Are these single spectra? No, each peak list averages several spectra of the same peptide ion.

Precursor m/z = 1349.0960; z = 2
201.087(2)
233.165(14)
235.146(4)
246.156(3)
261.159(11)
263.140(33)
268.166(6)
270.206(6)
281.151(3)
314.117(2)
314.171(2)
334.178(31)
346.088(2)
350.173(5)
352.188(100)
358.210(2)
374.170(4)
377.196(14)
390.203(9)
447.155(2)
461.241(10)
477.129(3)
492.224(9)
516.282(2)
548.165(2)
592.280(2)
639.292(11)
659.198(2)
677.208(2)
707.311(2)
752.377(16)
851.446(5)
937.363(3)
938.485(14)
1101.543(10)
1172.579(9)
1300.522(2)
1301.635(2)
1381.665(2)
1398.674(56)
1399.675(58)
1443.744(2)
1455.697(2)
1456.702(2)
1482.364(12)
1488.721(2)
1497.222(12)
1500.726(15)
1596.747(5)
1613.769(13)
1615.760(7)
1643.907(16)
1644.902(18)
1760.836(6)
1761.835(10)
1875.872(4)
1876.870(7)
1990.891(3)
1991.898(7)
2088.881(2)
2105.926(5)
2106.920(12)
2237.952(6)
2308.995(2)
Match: FIEAMDDDFNTPEAYSVLFDMAR
How sure: moderate, 80%
Other contenders: FIEAMN(deam)DDFNTPEAYSVLFDMAR, very weak, 10%
Marked peaks, taking the likeliest candidate: 233.17 a2, 246.16 y2, 261.16 b2, 314.17 int(IEA), 346.09 int(DDD), 350.17 int(YSV), 377.20 y3, 390.20 b3, 447.16 int(EAMD), 461.24 b4, 477.13 int(MDDD), 492.22 y4, 592.28 b5, 639.29 y5, 707.31 b6, 752.38 y6, 851.45 y7, 937.36 b8, 938.49 y8, 1101.54 y9, 1172.58 y10, 1301.64 y11, 1398.67 y12, 1399.68 y12 isotope, 1596.75 y14-NH3, 1613.77 y14, 1760.84 y15, 1761.84 y15 isotope, 1875.87 y16, 1876.87 y16 isotope, 1990.89 y17, 1991.90 y17 isotope, 2088.88 y18-NH3, 2105.93 y18, 2106.92 y18 isotope

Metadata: The sample under study is from Escherichia coli. Peptide fragmentation: HCD.